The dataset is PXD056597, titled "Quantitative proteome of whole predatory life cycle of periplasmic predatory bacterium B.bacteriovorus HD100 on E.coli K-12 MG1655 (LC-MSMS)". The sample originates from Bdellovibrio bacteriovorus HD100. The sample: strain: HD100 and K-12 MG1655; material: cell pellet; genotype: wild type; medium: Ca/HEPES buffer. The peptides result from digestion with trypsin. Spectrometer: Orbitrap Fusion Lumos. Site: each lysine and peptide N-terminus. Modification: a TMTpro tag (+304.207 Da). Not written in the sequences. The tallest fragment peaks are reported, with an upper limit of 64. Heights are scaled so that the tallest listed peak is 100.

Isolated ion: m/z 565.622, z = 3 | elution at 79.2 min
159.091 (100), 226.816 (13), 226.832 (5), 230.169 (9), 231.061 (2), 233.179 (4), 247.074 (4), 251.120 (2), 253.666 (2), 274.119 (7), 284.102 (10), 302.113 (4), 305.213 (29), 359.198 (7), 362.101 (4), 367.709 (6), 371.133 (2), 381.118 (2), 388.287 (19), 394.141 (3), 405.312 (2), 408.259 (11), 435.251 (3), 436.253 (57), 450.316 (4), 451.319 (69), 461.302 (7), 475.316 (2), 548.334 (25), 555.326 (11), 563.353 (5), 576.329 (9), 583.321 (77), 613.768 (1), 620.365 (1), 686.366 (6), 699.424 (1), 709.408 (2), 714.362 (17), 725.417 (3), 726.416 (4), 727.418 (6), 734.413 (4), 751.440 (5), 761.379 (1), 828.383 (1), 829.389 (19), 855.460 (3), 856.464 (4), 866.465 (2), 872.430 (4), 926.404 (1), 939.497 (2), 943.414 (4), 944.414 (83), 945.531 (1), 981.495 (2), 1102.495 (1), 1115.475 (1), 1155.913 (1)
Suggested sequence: MFMDDWNK
Match probability: 0.99
Modified residues: only the fixed ones
Chemical formula: C64[13C]14H117N13[15N]4O20S2
Theoretical neutral mass: 1693.8453 Da
Taxon: Bdellovibrio bacteriovorus
Precursor neutral mass: 1693.844 Da
Matched peaks: 159.091: W immonium, 231.061: internal DD, 247.074: internal MD, 274.119: internal DW-28, 302.113: internal DW, 305.213: whole tag, 362.101: internal MDD, 367.709: y3-17(2+), 394.141: internal FMD, 408.259: a1, 436.253: b1, 451.319: y1, 548.334: y2-17, 555.326: a2, 583.321: b2, 686.366: a3, 714.362: b3, 734.413: y3-17, 751.440: y3, 829.389: b4, 866.465: y4, 926.404: b5-18, 944.414: b5, 981.495: y5